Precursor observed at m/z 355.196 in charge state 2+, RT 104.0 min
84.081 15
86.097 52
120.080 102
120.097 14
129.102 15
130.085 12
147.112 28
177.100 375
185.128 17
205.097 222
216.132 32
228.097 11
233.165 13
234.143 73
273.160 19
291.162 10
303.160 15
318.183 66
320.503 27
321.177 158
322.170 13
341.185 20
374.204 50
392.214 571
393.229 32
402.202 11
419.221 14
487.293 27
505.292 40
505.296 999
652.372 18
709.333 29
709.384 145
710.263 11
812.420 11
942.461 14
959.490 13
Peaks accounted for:
- imm K-NH3, 84.08
- imm L/I, 86.10
- imm F, 120.08
- y1-H2O, 129.10
- y1-NH3, 130.09
- y1, 147.11
- a2, 177.10
- int(IA), 185.13
- b2, 205.10
- y2-H2O, 216.13
- y2, 234.14
- b3, 318.18
- y3, 321.18
- y4-H2O, 374.20
- y4, 392.21
- y5-H2O, 487.29
- y5, 505.30
- y6, 652.37
- precursor, 709.38
Peptide: GFIASSK
Chance of being right: 0.99
Competing matches: none in contention
Mods: none
Chemical formula: C32H52N8O10
Explained intensity: 90%
Cleavages seen: 6 of 6
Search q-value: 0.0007
Source protein: DNA polymerase I (polA, P56105)
Order not shown by the fragments: none

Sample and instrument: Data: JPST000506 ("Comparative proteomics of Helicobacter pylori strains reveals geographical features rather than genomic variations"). Conditions of this sample: organism: Helicobacter pylori. The digestion used trypsin.